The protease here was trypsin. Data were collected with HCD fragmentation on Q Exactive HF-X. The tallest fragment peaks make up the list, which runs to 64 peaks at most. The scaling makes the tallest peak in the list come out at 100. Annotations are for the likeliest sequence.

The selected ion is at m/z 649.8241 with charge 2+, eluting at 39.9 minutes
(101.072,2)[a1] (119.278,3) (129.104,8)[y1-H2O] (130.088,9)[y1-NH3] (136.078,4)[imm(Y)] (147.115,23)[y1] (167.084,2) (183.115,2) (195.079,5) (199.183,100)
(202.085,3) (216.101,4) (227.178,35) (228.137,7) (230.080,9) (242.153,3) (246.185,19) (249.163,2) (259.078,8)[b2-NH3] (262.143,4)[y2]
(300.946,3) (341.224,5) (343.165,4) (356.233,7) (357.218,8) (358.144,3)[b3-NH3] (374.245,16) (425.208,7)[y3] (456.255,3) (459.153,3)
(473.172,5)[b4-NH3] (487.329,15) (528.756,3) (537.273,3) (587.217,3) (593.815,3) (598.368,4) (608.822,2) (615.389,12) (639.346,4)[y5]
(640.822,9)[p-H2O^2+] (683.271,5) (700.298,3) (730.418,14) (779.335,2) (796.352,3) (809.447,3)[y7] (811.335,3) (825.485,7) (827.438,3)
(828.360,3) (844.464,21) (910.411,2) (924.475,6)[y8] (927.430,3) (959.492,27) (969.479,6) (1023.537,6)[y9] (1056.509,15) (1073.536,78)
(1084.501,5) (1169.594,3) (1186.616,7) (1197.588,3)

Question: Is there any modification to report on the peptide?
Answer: Reportable modification: yes; oxidation on M2.

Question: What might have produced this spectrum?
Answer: QM[Oxidation]VDAVTIYDK
Confidence in the match: 0.90
Probably mixed in: LLNDNDQLQVK/2 at m/z 650.36, with b2 227.178, y2 246.185, b3 341.224, y3 374.245, y4 487.329, y5 615.389, y6 730.418, y7 844.464, y8 959.492, y9 1073.536, y10 1186.616